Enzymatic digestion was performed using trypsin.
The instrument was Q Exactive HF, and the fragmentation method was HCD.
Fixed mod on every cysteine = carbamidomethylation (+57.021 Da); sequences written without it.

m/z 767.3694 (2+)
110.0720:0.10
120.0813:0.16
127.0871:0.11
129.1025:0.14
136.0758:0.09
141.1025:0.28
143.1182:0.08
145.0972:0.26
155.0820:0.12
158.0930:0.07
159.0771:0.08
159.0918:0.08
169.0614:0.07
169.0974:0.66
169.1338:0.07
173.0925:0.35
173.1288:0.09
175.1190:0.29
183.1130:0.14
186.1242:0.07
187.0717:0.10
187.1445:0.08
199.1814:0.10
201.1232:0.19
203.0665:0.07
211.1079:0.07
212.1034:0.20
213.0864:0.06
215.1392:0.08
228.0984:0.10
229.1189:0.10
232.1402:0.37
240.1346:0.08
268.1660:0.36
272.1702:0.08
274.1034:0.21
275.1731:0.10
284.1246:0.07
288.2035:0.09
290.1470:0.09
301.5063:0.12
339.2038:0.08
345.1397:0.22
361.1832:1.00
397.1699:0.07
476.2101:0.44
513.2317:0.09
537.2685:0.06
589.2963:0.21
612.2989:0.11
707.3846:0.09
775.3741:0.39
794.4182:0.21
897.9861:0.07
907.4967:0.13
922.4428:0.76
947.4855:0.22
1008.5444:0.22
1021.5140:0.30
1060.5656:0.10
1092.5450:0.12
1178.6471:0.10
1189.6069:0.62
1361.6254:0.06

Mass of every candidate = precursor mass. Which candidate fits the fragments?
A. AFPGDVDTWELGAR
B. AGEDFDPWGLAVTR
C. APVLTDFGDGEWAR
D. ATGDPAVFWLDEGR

Answer: D
b and y ion matches: 1 for A, 1 for B, 3 for C and 14 for D.

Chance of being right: 99%
What each peak is:
| m/z | ion |
|---|---|
| 361.18 | y3 |
| 922.44 | y7 |
| 169.10 | int. PA |
| 1189.61 | y10 |
| 476.21 | y4 |
| 775.37 | y6 |
| 232.14 | y2 |
| 268.17 | int. PAV |
| 173.09 | b2 |
| 1021.51 | y8 |
| 175.12 | y1 |
| 141.10 | int. PA-28 |
| 145.10 | a2 |
| 345.14 | b4 |
| 274.10 | int. TGD |
| 589.30 | y5 |
| 212.10 | b3-18 |
| 201.12 | int. LD-28 |
| 120.08 | imm. F |
| 155.08 | b2-18 |
| 1092.55 | y9 |
| 612.30 | b7 |
| 229.12 | int. LD |
| 187.07 | int. EG |
| 513.23 | b6 |
| 159.08 | int. TG |
| 159.09 | imm. W |
| 158.09 | y1-17 |
| 284.12 | int. DPA |
| 169.06 | int. EG-18 |
| 213.09 | int. DP |